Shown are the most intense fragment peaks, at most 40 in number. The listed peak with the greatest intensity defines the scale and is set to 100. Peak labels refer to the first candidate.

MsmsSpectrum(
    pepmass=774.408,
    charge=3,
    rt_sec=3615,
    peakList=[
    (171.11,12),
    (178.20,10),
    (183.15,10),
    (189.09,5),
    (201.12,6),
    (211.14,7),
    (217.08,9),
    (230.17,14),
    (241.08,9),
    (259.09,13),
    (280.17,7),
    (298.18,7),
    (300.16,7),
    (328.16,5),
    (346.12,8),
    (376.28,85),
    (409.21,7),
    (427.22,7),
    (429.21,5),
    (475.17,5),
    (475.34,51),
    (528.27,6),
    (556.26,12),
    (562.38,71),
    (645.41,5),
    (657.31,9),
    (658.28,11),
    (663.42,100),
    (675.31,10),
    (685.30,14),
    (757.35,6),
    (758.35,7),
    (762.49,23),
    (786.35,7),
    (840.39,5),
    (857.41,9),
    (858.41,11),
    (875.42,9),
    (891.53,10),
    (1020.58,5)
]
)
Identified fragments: y1 376.28, y2 475.34, y3 562.38, y4 663.42, y5 762.49, y6 891.53, y7 1020.58, b2 171.11, b3 300.16, b6 675.31, b8 875.42, y4-18 645.41, b4-18 429.21, b6-17 658.28, b7-17 757.35, b8-18 857.41, b8-17 858.41, int PL-28 183.15, int TS 189.09, int VT 201.12, int PL 211.14, int SE 217.08, int EE-18 241.08, int EE 259.09, int VTP-18 280.17, int VTP 298.18, int NNV 328.16, int SEE 346.12, int PLSE 427.22, int SEEE 475.17, int PLSEE 556.26, int PLSEEE 685.30, tag ion 230.17
Proposed peptides:
- VAEFNNVTPLSEEEVTSVK(tmt) | secure, 99%
Modified residues: a TMT 6/10/11-plex tag on K19; Elemental formula: C99[13C]4H166N23[15N]O36; Theoretical neutral mass: 2320.2001 Da; Explained intensity: 92%; Cleavages seen: 11 of 18; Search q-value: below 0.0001; Protein: Microtubule-associated protein 4 (Map4, P27546); Location: 496-514; Observed mass: 2320.202 Da; Residues whose order the peaks leave open: V1-A2, F4-N6, V7-T8, P9-E12

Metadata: The sample derives from Mus musculus. Recorded for this sample: run type: fraction series; material: liver; genotype: Hlcs floxed; time: 24 h fasted; tmt mix: eGFP-injected control and iCre-injected Hlcs liver knockout; fraction: 22. The protease used was trypsin. Acquisition: HCD on Orbitrap Fusion Lumos.